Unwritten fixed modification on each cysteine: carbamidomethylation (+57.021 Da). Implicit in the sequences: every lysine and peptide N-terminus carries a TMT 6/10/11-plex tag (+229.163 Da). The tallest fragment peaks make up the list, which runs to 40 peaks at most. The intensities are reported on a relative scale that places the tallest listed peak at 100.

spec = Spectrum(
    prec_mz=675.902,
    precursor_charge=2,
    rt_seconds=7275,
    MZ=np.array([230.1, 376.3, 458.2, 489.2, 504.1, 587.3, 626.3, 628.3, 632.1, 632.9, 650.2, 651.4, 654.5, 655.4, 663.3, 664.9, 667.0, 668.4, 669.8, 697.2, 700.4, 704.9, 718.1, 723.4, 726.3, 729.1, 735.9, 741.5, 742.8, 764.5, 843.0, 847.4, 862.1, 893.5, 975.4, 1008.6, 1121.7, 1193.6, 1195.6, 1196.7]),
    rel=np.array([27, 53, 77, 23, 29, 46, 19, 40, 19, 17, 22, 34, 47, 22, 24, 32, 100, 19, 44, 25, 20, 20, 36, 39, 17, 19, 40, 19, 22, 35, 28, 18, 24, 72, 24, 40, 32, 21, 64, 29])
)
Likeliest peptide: IDELFQK (99%)
PTMs: only the fixed ones
Explained intensity: 39%
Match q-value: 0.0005
Protein: Nesprin-2 (SYNE2, Q8WXH0)
Protein's organism: Homo sapiens
Neutral mass: 1349.789 Da
Residues the ladder does not order: none
Fragment matches: 376.3 [y1+ +K], 651.4 [y3+ +FQ], 764.5 [y4+ +L], 893.5 [y5+ +E], 1008.6 [y6+ +D], 458.2 [b2+ +ID], 587.3 [b3+ +E], 700.4 [b4+ +L], 847.4 [b5+ +F], 975.4 [b6+ +Q], 667.0 [p-H2O++]

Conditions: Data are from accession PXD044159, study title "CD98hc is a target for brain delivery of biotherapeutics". This sample is of Homo sapiens origin. Digested with trypsin. Mass spectrometer: Orbitrap Fusion. Fragmentation method: CID. Fragment m/z values are accurate only to about 0.5.